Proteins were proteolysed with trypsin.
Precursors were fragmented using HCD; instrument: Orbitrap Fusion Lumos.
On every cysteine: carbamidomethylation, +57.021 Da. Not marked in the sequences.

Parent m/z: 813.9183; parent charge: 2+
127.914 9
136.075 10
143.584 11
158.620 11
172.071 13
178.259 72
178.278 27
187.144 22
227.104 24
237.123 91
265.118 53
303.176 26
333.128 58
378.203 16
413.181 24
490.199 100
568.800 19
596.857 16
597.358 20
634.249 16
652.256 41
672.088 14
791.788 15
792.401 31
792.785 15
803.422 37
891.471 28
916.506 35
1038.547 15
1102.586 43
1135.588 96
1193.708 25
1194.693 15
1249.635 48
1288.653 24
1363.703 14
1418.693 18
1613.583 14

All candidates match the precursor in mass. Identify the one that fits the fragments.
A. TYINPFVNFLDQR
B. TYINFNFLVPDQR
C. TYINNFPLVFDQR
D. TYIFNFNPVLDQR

The answer is A, TYINPFVNFLDQR. Matched b and y ions: 8 for A, 5 for B, 5 for C and 5 for D.

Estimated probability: 99%
Assigned peaks: imm Y at 136.075; a(2) at 237.123; b(2) at 265.118; y(2) at 303.176; b(3) at 378.203; y(6) at 792.401; y(7) at 891.471; y(8) at 1038.547; y(9) at 1135.588; y(10) at 1249.635